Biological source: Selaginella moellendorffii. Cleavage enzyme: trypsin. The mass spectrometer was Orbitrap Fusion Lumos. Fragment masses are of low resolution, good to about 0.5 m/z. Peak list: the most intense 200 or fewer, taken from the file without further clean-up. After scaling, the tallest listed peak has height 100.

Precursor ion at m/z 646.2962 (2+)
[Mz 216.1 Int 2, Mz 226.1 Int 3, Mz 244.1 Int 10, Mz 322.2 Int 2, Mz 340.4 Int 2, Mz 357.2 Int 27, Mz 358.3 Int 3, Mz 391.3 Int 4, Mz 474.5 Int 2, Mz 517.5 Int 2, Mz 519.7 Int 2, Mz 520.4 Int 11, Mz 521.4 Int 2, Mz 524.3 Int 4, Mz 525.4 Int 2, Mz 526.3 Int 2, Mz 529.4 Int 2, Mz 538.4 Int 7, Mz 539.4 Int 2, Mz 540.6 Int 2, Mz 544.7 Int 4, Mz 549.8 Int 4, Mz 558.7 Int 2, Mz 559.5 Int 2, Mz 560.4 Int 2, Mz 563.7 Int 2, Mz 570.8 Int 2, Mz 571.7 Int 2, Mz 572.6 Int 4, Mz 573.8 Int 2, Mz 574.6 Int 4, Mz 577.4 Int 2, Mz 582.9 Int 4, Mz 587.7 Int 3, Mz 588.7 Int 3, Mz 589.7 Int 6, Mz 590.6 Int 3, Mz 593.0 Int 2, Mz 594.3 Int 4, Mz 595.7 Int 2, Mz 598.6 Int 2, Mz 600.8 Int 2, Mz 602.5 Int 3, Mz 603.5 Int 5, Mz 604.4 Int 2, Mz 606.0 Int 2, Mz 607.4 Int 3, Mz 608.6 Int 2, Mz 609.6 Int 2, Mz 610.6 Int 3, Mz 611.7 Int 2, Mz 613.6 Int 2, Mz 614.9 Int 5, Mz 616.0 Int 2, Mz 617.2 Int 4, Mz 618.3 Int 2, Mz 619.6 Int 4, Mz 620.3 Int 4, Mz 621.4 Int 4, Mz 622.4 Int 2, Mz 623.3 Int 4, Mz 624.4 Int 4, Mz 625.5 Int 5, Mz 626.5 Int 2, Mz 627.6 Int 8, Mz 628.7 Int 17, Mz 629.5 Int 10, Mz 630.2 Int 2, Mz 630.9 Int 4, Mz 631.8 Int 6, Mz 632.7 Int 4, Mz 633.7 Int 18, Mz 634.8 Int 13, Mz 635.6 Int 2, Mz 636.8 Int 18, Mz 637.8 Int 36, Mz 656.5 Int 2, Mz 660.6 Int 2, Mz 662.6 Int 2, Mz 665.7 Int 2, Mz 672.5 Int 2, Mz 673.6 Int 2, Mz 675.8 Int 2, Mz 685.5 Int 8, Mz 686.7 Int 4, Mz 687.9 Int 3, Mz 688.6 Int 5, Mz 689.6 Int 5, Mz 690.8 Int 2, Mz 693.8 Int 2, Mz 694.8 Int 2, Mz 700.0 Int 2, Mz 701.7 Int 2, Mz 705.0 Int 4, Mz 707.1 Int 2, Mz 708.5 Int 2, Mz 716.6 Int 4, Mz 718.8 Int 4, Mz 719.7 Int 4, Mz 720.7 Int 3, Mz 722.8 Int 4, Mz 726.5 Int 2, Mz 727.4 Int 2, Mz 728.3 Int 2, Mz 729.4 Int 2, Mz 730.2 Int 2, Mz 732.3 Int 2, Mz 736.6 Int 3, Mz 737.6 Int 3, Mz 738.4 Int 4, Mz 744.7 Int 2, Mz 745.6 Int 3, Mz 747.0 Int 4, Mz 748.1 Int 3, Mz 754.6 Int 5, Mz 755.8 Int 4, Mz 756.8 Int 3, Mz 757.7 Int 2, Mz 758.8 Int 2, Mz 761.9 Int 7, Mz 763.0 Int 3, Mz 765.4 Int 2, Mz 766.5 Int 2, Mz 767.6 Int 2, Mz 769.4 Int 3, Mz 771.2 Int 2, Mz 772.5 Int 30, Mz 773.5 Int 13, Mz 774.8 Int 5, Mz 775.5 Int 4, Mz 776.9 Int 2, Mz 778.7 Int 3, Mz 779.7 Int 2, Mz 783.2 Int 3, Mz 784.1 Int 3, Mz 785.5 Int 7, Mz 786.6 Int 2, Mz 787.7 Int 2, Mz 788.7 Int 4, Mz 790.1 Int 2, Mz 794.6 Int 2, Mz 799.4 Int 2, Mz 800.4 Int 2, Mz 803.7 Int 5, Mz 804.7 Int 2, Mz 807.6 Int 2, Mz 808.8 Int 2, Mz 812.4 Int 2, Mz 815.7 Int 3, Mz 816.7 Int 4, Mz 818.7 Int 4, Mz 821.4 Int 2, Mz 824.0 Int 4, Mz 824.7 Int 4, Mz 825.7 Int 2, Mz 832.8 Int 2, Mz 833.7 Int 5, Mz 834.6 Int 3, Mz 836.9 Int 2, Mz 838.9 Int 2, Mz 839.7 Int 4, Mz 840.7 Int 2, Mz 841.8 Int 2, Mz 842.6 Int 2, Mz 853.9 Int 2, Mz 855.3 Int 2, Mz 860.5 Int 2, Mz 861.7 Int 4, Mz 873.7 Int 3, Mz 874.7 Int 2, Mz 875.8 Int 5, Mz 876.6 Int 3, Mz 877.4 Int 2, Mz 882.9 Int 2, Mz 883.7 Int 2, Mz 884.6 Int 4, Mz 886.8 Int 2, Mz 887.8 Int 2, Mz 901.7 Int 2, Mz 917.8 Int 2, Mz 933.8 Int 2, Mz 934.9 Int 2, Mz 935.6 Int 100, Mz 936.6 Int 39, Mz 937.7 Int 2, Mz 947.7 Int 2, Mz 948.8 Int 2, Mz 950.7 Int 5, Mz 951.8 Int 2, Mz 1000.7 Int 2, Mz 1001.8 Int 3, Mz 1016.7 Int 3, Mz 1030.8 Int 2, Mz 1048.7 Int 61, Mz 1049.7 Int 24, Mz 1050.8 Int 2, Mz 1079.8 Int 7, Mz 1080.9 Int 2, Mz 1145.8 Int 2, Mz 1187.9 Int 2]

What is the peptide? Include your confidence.
NEIYSFFDEK
Assignment confidence: 0.99
Runners-up: none found

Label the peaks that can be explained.
  391.3 y3
  538.4 y4
  685.5 y5
  772.5 y6
  935.6 y7
  1048.7 y8
  244.1 b2
  357.2 b3
  520.4 b4
  607.4 b5
  340.4 b3-NH3
  637.8 precursor-H2O++
  358.3 b3 13C
  539.4 y4 13C
  686.7 y5 13C
  773.5 y6 13C
  936.6 y7 13C
  1049.7 y8 13C

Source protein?
phenylalanine--tRNA ligase (SELMODRAFT_165422, D8QUH7), residues 95 to 104.

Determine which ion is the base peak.
You are looking at y7 at m/z 935.6, which corresponds to the last 7 residues (YSFFDEK), charge 1+.

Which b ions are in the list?
b2, b3, b4 and b5.